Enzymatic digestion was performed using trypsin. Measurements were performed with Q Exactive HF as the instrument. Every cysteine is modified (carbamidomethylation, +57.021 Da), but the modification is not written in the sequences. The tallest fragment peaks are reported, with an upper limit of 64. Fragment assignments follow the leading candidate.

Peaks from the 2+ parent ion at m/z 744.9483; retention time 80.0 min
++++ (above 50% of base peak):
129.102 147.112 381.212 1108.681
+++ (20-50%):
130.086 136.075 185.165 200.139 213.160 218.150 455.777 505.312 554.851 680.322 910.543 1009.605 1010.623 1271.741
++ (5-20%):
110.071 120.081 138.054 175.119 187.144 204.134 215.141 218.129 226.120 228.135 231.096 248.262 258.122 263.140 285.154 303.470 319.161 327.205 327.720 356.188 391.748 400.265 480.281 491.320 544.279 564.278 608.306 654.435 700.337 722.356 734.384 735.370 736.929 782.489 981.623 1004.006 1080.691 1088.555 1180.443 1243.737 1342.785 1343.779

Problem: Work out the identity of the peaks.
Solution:
- b(10), 1108.681
- y(1)-H2O, 129.102
- y(3), 381.212
- y(1), 147.112
- y(2), 218.150
- imm Y, 136.075
- b(8), 910.543
- b(8)++, 455.777
- b(9), 1009.605
- b(9)++, 505.312
- y(2)-H2O, 200.139
- y(1)-NH3, 130.086
- b(11), 1271.741
- b(10)++, 554.851
- a(10), 1080.691
- b(7), 782.489
- y(4), 480.281
- QV internal, 228.135
- b(12) 13C, 1343.779
- b(7)++, 391.748
- LT-CO internal, 187.144
- b(6), 654.435
- b(12), 1342.785
- a(9), 981.623
- QVV internal, 327.205
- LT internal, 215.141
- VY internal, 263.140
- b(6)++, 327.720

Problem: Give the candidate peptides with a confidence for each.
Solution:
- RLGLTLQQVVYAK 99%

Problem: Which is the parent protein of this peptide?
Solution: ATP-dependent RNA helicase (BATR1942_01310, A0ABM5LTU3), residues 358 to 370.

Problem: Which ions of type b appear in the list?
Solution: b6, b7, b8, b9, b10, b11 and b12.

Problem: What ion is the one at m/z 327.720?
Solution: For m/z 327.720, the assignment is b(6)++: the first 6 residues (RLGLTL), charge 2+.

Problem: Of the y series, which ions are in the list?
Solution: y1, y2, y3 and y4.